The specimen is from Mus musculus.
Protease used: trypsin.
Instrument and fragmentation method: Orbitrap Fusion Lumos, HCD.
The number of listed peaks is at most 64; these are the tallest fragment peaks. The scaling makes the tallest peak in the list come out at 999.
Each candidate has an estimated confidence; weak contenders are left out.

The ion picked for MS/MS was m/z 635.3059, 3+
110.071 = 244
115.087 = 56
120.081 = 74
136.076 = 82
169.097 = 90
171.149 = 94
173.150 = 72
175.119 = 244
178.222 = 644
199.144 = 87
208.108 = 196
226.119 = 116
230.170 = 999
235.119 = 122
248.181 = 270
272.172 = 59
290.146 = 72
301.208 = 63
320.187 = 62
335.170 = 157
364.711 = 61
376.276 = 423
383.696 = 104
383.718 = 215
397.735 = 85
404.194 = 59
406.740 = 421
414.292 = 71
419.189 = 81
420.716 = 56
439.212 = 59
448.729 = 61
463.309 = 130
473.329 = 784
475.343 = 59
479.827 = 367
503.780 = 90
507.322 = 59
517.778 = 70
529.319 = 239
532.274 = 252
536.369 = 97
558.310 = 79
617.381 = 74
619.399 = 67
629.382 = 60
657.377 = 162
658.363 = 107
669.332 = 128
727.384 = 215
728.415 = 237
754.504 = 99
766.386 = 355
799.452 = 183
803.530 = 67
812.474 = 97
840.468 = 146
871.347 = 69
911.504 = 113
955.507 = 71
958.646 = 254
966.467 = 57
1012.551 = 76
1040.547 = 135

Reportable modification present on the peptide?
Yes. Modification list: a TMT 6/10/11-plex tag on the N-terminus and phosphorylation on S5.

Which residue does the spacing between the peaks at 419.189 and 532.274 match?
With a residue mass of 113.084, leucine or isoleucine (L/I) matches the gap of 113.085.

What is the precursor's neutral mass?
The m/z less the proton mass (1.00728), all multiplied by 3, is 1902.896 Da.

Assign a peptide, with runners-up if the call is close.
[TMT6plex]-ALDES[Phospho]LAEPHLEDR (prob. 99%)

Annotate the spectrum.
{"imm H": 110.07, "y1": 175.12, "intact tag": 230.17, "y2": 290.15, "b1": 301.21, "y5(2+)": 335.17, "y6(2+)": 383.70, "b2": 414.29, "y3": 419.19, "y7-H2O(2+)": 439.21, "b3": 529.32, "y4": 532.27, "b4": 658.36, "y5": 669.33, "b5-H3PO4": 727.38, "y6": 766.39, "b6-H3PO4": 840.47, "b7-H3PO4": 911.50, "y8": 966.47, "b8-H3PO4": 1040.55}

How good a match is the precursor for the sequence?
Theory gives m/z 635.3049; the error is then +1.6 ppm.

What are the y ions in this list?
y1, y2, y3, y4, y5, y6 and y8.